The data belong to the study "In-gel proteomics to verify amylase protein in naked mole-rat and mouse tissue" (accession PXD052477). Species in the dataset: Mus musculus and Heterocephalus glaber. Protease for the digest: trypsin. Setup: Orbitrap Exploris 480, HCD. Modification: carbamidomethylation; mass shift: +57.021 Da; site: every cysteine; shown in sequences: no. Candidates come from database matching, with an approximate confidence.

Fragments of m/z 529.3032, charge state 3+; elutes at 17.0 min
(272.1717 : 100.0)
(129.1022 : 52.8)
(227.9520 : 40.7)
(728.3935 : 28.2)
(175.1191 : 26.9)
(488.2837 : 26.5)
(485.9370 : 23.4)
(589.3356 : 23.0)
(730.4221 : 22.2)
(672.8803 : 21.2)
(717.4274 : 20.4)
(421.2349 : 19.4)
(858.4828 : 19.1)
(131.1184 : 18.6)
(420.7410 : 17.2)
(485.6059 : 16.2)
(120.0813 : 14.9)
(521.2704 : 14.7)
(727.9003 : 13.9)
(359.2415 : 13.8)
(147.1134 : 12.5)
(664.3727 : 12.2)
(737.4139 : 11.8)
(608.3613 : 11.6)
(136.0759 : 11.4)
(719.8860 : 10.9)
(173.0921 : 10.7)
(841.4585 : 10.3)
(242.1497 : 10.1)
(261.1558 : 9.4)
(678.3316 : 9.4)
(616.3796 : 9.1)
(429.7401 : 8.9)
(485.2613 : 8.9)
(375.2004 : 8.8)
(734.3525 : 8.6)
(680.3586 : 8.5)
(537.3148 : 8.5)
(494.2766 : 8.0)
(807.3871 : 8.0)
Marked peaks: 147.11 is y_1, 261.16 is y_2, 375.20 is y_3, 488.28 is y_4, 589.34 is y_5, 717.43 is y_6, 608.36 is y_10^2, 672.88 is y_11^2, 242.15 is b_2, 129.10 is y_1-H2O, 664.37 is y_11-NH3^2, 727.90 is y_12-H2O^2, 728.39 is y_12-NH3^2
Hits:
#1 IQEKEQIKTLNNK: confident, 99%
Monoisotopic mass: 1584.8835 Da; Bonds covered: 8 of 12; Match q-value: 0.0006; From protein: Keratin, type II cytoskeletal 8 (Krt8, G5BJ39); Position in protein: 91-103; Protein's organism: Heterocephalus glaber; Precursor neutral mass: 1584.888 Da